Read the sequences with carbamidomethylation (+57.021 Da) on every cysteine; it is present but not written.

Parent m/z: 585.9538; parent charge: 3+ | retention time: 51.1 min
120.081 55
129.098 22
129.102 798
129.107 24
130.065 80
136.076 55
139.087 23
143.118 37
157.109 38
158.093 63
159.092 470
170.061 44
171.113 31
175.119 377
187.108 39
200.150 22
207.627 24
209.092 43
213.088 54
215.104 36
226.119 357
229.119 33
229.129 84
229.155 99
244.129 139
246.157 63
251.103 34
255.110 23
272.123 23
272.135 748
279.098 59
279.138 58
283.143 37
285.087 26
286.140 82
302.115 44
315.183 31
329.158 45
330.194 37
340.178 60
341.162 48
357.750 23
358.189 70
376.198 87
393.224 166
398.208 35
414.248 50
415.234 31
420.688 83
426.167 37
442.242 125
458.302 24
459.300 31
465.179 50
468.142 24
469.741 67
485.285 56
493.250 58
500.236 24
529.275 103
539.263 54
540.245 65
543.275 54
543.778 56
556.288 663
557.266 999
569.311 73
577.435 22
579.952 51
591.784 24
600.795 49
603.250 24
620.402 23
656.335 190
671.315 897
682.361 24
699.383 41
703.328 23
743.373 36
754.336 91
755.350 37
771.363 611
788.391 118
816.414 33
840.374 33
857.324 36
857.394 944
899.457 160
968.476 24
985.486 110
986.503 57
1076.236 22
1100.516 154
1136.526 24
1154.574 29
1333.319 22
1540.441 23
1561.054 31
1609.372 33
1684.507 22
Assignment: RN[Deamidated]GIDVDKWDYFAR
Assignment confidence: confident
Calculated mass: 1754.8376 Da | Mass error: +1.1 ppm | Intensity explained: 74% | Backbone bonds with an ion: 12 of 13 | Protein match: Deoxynucleoside triphosphate triphosphohydrolase SAMHD1 (SAMHD1, Q9Y3Z3) | Protein positions: 305-318 | Order not fixed by the main ion series: R1-N2
Assigned peaks:
- imm. F, 120.08
- imm. Y, 136.08
- int GI-CO, 143.12
- y1-H2O, 157.11
- y1-NH3, 158.09
- imm. W, 159.09
- int GI, 171.11
- y1, 175.12
- int DV-CO, 187.11
- int DV, 215.10
- int ID, 229.12
- y2-NH3, 229.13
- int DK, 244.13
- y2, 246.16
- int DY-CO, 251.10
- b2-NH3, 255.11
- b2, 272.14
- int DY, 279.10
- b5²⁺, 279.14
- int N[Deamidated]GI, 286.14
- int WD, 302.12
- int KW, 315.18
- b3, 329.16
- y3-NH3, 376.20
- y3, 393.22
- a4, 414.25
- y6-NH3²⁺, 420.69
- int DYF, 426.17
- b4, 442.24
- int WDY, 465.18
- y7²⁺, 493.25
- a5, 529.28
- b5-H2O, 539.26
- b5-NH3, 540.25
- b9²⁺, 543.28
- b9²⁺ 13C, 543.78
- y4, 556.29
- b5, 557.27
- parent-H2O³⁺, 579.95
- b10-H2O²⁺, 591.78
- b6, 656.34
- y5, 671.32
- a7, 743.37
- b7-NH3, 754.34
- b7, 771.36
- y6-NH3, 840.37
- y6, 857.39
- b8, 899.46
- y7, 985.49
- y8, 1100.52

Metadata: Sample source (organism): Homo sapiens. The sample: clinical group: histologically normal; time: adult; material: monocytes; extract: basic reversed-phase peptide fractionation; method: basic reversed-phase fractionation, LTQ Orbitrap Elite; fraction: 11. The peptides come from proteins digested with trypsin. The fragments were produced by HCD.